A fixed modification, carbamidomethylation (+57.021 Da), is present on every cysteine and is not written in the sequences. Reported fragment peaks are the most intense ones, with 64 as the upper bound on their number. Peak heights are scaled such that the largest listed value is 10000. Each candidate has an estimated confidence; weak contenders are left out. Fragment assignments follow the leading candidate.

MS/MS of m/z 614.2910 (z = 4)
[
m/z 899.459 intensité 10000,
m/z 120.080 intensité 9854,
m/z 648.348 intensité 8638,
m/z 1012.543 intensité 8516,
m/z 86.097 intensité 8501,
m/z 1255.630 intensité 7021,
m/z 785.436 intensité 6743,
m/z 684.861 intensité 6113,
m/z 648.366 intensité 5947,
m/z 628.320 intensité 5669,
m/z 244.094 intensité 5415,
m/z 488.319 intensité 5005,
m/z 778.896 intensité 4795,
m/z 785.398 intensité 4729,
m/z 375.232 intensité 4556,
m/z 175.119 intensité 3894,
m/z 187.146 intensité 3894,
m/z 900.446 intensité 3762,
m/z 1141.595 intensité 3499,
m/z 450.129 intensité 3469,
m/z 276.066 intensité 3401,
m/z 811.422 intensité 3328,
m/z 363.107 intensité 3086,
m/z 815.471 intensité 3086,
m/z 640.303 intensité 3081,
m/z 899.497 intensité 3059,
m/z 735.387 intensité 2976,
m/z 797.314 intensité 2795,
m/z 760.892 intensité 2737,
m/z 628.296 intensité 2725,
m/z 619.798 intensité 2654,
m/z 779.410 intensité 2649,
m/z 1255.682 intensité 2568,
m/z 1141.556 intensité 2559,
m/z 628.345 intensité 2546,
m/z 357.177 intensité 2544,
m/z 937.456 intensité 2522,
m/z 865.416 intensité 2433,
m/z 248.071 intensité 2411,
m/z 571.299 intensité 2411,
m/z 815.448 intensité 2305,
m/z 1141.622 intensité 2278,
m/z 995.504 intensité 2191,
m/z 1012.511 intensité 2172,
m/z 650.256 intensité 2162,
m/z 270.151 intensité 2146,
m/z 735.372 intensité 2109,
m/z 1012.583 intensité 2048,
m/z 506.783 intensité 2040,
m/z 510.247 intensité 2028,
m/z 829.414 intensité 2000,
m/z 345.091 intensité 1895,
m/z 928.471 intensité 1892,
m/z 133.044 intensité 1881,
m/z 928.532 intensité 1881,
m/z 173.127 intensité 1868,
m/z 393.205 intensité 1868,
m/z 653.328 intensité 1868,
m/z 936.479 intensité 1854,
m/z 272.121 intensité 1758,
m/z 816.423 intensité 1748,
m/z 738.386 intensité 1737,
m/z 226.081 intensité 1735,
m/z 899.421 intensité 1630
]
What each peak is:
| m/z | ion |
|---|---|
| 175.119 | y1 |
| 375.232 | y3 |
| 488.319 | y4 |
| 648.348 | y5 |
| 785.398 | y6 |
| 393.205 | y6(2+) |
| 899.459 | y7 |
| 1012.543 | y8 |
| 1141.595 | y9 |
| 571.299 | y9(2+) |
| 1255.630 | y10 |
| 628.320 | y10(2+) |
| 684.861 | y11(2+) |
| 735.387 | y12(2+) |
| 778.896 | y13(2+) |
| 829.414 | y14(2+) |
| 650.256 | b6 |
| 797.314 | b7 |
| 995.504 | y8-NH3 |
| 619.798 | y10-NH3(2+) |
| 937.456 | y16-H2O(2+) |
| 173.127 | a2 |
| 226.081 | NE-H2O internal |
| 244.094 | NE internal |
| 248.071 | SC internal |
| 276.066 | CD internal |
| 357.177 | INE internal |
| 450.129 | SSCD internal |
| 86.097 | imm. L/I |
| 120.080 | imm. F |
| 133.044 | imm. C(cam) |
Candidate: LSSCDSFTSTINELNHCLSLR
Reliability: 99%
Mods: only the fixed ones; Formula: C101H164N30O37S2; Theoretical neutral mass: 2453.1315 Da; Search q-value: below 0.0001; Source protein: Bifunctional glutamate/proline--tRNA ligase (EPRS1, P07814); Neutral mass: 2453.135 Da

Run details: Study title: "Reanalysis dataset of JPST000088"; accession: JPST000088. organism=Homo sapiens. Peptides were generated by digestion with trypsin. Spectrometer: TripleTOF 5600.